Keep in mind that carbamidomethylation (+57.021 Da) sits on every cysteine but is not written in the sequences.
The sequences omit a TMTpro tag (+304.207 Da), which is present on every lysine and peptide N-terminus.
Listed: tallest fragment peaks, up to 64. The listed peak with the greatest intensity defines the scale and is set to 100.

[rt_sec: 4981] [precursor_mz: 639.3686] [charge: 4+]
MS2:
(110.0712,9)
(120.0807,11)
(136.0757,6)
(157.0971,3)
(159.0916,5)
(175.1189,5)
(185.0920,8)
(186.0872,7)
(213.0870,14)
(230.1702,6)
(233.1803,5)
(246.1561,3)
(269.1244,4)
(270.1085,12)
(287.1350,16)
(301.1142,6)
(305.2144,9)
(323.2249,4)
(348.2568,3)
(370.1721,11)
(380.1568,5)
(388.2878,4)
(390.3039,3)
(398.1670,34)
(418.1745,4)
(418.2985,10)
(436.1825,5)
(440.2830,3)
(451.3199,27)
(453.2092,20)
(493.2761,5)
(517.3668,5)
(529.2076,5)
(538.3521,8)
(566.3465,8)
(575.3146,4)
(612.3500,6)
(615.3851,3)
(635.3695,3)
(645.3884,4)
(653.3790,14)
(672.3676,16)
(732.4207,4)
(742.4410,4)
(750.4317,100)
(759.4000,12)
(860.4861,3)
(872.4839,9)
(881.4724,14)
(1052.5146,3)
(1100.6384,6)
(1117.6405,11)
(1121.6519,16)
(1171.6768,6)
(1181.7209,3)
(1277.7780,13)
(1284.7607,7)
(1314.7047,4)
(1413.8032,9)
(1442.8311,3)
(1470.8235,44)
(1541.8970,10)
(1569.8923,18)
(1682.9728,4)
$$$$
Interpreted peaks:
mz,ion
175.1189,y1
246.1561,y2
305.2144,tag ion
390.3039,a1
418.2985,b1
517.3668,b2
575.3146,y5
672.3676,y6
759.4000,y7
872.4839,y8
1100.6384,b7
1171.6768,b8
1284.7607,b9
1413.8032,b10
1442.8311,a11
1470.8235,b11
1541.8970,a12
1569.8923,b12
1682.9728,b13
Best hit: LVSRPQDALEGVILSPSLEAR, probability 0.99
PTMs: only the fixed ones; Chemical formula: C106[13C]7H193N29[15N]2O35; Precursor error: +0.1 ppm; Matched intensity: 28%; Bond coverage: 14 of 20; Protein match: ATPase family AAA domain-containing protein 3A (Atad3a, Q3KRE0)

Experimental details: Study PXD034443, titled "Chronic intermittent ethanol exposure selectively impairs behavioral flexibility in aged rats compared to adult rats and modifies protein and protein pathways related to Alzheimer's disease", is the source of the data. Biological source: Rattus norvegicus. Sample details: material: hippocampus; time: aged (70 weeks old at start); tmt mix: ethanol gavage and water gavage rats; fraction: 6. The digest was prepared with trypsin. Analysis was carried out on Q Exactive HF.